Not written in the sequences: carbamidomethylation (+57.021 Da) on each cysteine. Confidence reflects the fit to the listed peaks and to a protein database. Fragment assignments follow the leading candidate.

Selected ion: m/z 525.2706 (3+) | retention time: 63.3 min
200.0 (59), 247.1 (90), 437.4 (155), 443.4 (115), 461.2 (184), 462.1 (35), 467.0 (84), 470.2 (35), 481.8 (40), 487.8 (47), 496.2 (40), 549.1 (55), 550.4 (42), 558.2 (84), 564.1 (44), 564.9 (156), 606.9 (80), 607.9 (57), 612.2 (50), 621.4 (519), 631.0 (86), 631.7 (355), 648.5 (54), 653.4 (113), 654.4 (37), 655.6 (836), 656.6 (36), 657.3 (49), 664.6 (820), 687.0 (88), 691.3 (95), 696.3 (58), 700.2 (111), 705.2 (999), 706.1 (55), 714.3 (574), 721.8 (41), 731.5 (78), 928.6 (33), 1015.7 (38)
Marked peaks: 247.1 -> y2; 443.4 -> b12+++; 461.2 -> y8++; 631.7 -> y11++; 653.4 -> b6; 654.4 -> b6 13C; 655.6 -> b12-H2O++; 664.6 -> b12++; 705.2 -> b13-H2O++; 714.3 -> b13++
Suggested sequence: [+42.0106]-AAQPKDLSHHLSVE
Confidence: near certain, 99%
PTMs: acetylation on the N-terminus | Theoretical neutral mass: 1572.7896 Da | Mass error: +0.2 ppm | Intensity explained: 63% | Bond coverage: 4 of 13 | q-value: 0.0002 | Protein match: Aromatic amino acid aminotransferase C56E4.03 (SPAC56E4.03, O14192) | Taxon: Schizosaccharomyces pombe | Order not shown by the fragments: A1-Q3, P4-D6, L7-S12

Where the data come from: Origin (species): Schizosaccharomyces pombe OY26. Recorded for this sample: strain: oy26; material: whole cell lysate; extract: in-gel digest with GluC. Digestion was done with Glu-C. Peptides were fragmented with CID and the spectra were recorded on LTQ Orbitrap Elite. Fragments were measured at unit resolution, so match them within 0.5 m/z.